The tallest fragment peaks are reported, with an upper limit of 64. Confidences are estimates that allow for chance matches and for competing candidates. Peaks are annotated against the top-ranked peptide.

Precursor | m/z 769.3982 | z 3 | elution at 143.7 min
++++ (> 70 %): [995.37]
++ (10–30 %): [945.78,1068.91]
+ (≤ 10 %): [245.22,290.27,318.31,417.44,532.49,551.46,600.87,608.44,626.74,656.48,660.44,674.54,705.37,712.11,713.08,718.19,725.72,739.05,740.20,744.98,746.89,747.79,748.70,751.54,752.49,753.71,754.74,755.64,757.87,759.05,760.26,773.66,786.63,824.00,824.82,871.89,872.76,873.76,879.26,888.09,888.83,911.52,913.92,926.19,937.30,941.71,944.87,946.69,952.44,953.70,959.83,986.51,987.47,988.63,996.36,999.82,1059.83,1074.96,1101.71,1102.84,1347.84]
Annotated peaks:
* 786.63 = y_6
* 1101.71 = y_9 +NNS
* 551.46 = y_9^2
* 674.54 = y_11^2 +FV
* 824.00 = y_14^2 +IVS
* 888.09 = y_15^2 +Q
* 945.78 = y_16^2 +D
* 995.37 = y_17^2 +V
* 1068.91 = y_18^2 +F
* 318.31 = b_2 +[+57.0215]-LF
* 660.44 = b_5 +VDQ
* 773.66 = b_6 +I
* 872.76 = b_7 +V
* 879.26 = y_15-18^2
* 290.27 = a_2
* 1102.84 = y_9 M+1
Best candidate: [+57.0215]-LFVDQIVSFVNNSPYEHLK
Confidence: probable
Other contenders: none
Modifications: carbamidomethylation on the N-terminus
Monoisotopic mass: 2305.1743 Da
Error: -0.7 ppm
Matched intensity: 64%
Cleavages seen: 10 of 18
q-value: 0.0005
Residues the ladder does not order: F9-V10, N11-S13, P14-K19

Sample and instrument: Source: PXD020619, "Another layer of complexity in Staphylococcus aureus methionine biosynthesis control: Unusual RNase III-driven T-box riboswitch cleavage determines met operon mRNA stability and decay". Sample: Staphylococcus aureus subsp. aureus str. Newman. Sample details: strain: Newman; material: cells; medium: chemically defined medium without methionine; treatment: methionine addition after methionine deprivation; dose: 10 mM methionine; time: 60 min after methionine addition; method: Orbitrap Elite, label-free. Digestion protease: trypsin. The data were collected using CID fragmentation. Low-resolution MS/MS; allow 0.5 m/z on fragment masses.